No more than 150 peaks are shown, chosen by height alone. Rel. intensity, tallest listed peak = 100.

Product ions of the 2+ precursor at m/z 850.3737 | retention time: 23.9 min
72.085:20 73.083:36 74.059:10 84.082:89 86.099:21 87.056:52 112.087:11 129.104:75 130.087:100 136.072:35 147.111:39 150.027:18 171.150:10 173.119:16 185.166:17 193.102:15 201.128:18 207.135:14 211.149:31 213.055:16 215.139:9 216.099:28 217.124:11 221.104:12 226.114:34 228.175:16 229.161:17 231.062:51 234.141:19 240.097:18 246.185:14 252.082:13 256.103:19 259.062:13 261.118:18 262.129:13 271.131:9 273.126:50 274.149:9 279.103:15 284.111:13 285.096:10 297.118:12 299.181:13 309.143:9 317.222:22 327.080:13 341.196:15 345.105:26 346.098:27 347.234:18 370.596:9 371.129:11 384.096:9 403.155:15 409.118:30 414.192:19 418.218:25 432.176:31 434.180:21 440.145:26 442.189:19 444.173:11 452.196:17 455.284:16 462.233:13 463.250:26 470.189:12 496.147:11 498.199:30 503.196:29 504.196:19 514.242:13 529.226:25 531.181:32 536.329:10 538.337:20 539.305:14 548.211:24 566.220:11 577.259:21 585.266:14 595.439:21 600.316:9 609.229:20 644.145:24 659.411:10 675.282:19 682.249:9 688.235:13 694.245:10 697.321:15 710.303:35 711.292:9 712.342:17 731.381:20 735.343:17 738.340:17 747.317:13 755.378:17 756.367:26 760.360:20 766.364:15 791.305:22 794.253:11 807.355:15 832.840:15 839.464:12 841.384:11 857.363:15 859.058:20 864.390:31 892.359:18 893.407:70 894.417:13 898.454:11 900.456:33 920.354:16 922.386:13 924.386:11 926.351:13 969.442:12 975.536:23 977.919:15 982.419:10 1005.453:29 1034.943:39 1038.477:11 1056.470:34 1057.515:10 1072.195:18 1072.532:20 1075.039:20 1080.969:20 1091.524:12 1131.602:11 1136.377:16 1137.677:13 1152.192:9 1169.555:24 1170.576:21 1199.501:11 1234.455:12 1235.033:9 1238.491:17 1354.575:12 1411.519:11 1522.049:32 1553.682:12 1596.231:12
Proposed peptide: DDNWLYHMYDTVK (prob. 99%)
Formula: C77H106N18O24S
Theoretical neutral mass: 1698.7348 Da
Bond coverage: 10 of 12
Protein: Succinate dehydrogenase [ubiquinone] flavoprotein subunit, mitochondrial (408734, A0A7M7M0E1)
Residues: 115-127
Taxon: Apis mellifera
Annotated peaks:
147.111,y1
246.185,y2
347.234,y3
756.367,y6
893.407,y7
1056.470,y8
1169.555,y9
585.266,y9 2+
735.343,y11 2+
231.062,b2
345.105,b3
531.181,b4
807.355,b6
1238.491,b9
1553.682,b12
129.104,y1-H2O
130.087,y1-NH3
229.161,y2-NH3
738.340,y6-H2O
1038.477,y8-H2O
213.055,b2-H2O
327.080,b3-H2O
926.351,b7-H2O
529.226,b8-H2O 2+
841.384,precursor-H2O 2+
74.059,imm. T
84.082,imm. K-NH3
86.099,imm. L/I
87.056,imm. N
136.072,imm. Y
894.417,y7 iso1
1170.576,y9 iso1

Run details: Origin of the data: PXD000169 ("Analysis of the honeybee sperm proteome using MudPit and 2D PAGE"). The specimen is from Apis mellifera. Sample conditions: material: sperm; time: adult male, 2-3 weeks after emergence; method: MudPIT, strong cation exchange then C18, Agilent QTOF. Proteins were subjected to digestion with trypsin.